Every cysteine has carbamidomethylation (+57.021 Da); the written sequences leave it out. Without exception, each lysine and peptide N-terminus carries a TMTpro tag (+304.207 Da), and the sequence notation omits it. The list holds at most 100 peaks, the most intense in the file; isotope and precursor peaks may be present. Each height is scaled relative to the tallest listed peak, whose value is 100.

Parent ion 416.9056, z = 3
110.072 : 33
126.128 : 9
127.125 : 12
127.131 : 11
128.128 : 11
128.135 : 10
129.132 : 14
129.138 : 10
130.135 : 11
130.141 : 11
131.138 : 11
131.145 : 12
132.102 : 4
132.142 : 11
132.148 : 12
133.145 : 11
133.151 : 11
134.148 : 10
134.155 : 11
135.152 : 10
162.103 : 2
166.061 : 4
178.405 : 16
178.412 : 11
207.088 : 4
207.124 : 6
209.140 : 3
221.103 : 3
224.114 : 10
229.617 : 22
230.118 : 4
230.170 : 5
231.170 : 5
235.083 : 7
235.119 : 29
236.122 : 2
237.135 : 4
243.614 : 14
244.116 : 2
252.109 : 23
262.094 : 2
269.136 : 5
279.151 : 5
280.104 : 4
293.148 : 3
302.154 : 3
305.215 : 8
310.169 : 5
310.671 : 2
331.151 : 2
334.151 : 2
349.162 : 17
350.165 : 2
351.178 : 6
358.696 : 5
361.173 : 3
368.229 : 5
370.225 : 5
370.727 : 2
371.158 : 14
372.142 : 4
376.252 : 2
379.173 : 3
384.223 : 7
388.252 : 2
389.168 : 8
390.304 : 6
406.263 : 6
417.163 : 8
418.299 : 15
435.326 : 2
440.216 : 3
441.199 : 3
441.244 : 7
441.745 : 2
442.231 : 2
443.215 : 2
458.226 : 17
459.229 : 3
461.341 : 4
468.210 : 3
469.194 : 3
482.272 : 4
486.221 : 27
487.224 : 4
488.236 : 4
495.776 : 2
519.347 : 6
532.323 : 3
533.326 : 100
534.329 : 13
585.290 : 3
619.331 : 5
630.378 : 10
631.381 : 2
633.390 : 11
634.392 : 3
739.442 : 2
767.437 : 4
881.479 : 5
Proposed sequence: LDPHNHVL
Match confidence: good, 95%
Modifications: only the fixed ones | Molecular formula: C50[13C]7H90N14[15N]2O15 | Calculated mass: 1247.6947 Da | Mass error: +0.2 ppm | Intensity explained: 60% | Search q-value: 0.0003 | Source protein: Stress-induced-phosphoprotein 1 (STIP1, P31948) | Protein's organism: Homo sapiens | Cleavage: one end was not made by the enzyme
Ion assignments: [(231.170, "y2"), (368.229, "y3"), (482.272, "y4"), (619.331, "y5"), (310.169, "y5 2+"), (358.696, "y6 2+"), (533.326, "b2"), (630.378, "b3"), (767.437, "b4"), (384.223, "b4 2+"), (881.479, "b5"), (441.244, "b5 2+"), (390.304, "a1"), (739.442, "a4"), (349.162, "int PHN"), (351.178, "int NHV"), (389.168, "int HNH"), (486.221, "int PHNH"), (488.236, "int HNHV"), (585.290, "int PHNHV"), (110.072, "imm H"), (305.215, "intact tag"), (126.128, "reporter ion"), (127.125, "reporter ion"), (127.131, "reporter ion"), (128.128, "reporter ion"), (128.135, "reporter ion"), (129.132, "reporter ion"), (129.138, "reporter ion"), (130.135, "reporter ion"), (130.141, "reporter ion"), (131.138, "reporter ion"), (131.145, "reporter ion"), (132.142, "reporter ion"), (132.148, "reporter ion"), (133.145, "reporter ion"), (133.151, "reporter ion"), (134.148, "reporter ion"), (134.155, "reporter ion"), (135.152, "reporter ion"), (310.671, "y5 2+ M+1"), (350.165, "int PHN M+1"), (441.745, "b5 2+ M+1"), (487.224, "int PHNH M+1"), (534.329, "b2 M+1"), (631.381, "b3 M+1")]

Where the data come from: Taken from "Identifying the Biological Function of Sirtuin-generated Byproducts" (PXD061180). Sampled organism(s): Homo sapiens. Sample details: strain: HCT116; material: cell lysate; extract: soluble fraction after 48-58 °C heat gradient; multiplexed treatments: water control, O-acetyl-ADP-ribose, ADP-ribose, nicotinamide, NAD, AMP (1 mM each). Cleavage enzyme: trypsin. The peptide ions were fragmented by HCD; the mass spectrometer was Orbitrap Fusion Lumos.